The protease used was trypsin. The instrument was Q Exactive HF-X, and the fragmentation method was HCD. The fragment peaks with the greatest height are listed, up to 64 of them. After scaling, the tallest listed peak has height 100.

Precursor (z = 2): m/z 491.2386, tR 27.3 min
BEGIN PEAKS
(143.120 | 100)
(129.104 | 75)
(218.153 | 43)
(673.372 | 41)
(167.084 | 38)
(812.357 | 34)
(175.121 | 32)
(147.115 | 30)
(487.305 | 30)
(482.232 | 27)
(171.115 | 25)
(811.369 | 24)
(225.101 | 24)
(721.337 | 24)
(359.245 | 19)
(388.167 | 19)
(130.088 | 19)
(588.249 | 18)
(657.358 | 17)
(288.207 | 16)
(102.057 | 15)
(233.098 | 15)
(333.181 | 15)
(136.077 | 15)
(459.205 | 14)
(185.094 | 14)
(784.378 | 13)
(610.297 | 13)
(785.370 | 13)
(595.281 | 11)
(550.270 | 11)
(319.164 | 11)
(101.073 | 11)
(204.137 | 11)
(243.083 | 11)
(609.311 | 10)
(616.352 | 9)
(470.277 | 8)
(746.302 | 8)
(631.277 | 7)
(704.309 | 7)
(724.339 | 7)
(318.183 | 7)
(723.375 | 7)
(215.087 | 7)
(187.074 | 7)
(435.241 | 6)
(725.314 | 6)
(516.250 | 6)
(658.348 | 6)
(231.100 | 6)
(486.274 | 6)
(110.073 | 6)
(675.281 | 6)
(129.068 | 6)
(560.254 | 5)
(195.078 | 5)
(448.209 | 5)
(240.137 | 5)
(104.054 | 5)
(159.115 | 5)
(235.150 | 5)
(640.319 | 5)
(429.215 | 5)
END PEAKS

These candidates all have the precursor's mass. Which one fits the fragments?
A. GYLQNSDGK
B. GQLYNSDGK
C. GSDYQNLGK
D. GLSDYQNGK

D

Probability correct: 90%
Marked peaks:
| m/z | ion |
|---|---|
| 101.073 | imm. Q |
| 129.104 | y1-H2O |
| 130.088 | y1-NH3 |
| 136.077 | imm. Y |
| 143.120 | a2 |
| 147.115 | y1 |
| 171.115 | b2 |
| 204.137 | y2 |
| 240.137 | b3-H2O |
| 318.183 | y3 |
| 429.215 | y4-NH3 |
| 482.232 | p-H2O^2 |
| 609.311 | y5 |
| 724.339 | y6 |
| 811.369 | y7 |